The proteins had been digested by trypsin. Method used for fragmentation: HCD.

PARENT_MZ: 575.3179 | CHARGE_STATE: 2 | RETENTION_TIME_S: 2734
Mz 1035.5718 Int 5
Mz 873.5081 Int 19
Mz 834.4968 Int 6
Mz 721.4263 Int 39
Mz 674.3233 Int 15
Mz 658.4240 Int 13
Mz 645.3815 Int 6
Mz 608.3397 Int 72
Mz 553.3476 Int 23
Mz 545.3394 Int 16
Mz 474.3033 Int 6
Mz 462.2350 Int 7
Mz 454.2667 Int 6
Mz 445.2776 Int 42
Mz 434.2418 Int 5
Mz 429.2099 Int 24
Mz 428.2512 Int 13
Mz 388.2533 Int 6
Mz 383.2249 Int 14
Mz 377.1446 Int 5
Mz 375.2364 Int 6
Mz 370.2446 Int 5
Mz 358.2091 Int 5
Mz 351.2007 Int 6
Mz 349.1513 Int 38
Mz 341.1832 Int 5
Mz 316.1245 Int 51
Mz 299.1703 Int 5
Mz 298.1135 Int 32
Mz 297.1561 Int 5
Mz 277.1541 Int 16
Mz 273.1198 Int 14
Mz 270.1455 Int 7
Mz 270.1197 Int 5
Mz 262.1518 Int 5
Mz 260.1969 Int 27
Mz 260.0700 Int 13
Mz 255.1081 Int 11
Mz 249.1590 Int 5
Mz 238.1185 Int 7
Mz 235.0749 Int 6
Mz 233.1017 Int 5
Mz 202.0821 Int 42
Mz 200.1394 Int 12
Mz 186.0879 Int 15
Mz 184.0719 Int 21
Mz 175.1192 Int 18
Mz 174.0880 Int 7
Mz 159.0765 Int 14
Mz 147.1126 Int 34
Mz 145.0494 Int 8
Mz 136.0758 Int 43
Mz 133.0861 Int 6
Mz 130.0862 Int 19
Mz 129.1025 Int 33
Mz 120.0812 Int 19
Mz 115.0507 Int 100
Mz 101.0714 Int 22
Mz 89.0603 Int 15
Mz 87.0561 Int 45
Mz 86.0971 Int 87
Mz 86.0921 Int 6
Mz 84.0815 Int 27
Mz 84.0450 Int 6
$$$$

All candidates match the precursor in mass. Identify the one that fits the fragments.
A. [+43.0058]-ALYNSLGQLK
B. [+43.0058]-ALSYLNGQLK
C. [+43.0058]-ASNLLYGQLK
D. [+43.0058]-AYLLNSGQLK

(C)
Ion matches (b and y): 7 for A, 6 for B, 12 for C and 6 for D.

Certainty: confident
Peaks accounted for: Q-NH3 immonium = 84.0450, K-NH3 immonium = 84.0815, L/I immonium = 86.0971, a1 = 87.0561, Q immonium = 101.0714, b1 = 115.0507, y1-H2O = 129.1025, y1-NH3 = 130.0862, Y immonium = 136.0758, y1 = 147.1126, a2 = 174.0880, b2-H2O = 184.0719, internal GQ = 186.0879, b2 = 202.0821, internal LY-CO = 249.1590, y2 = 260.1969, internal LY = 277.1541, b3-H2O = 298.1135, internal GQL = 299.1703, b3 = 316.1245, internal YGQ = 349.1513, y3-H2O = 370.2446, y3 = 388.2533, y4-NH3 = 428.2512, b4 = 429.2099, y4 = 445.2776, internal LYGQ = 462.2350, y5 = 608.3397, y6 = 721.4263, y7 = 834.4968, y9 = 1035.5718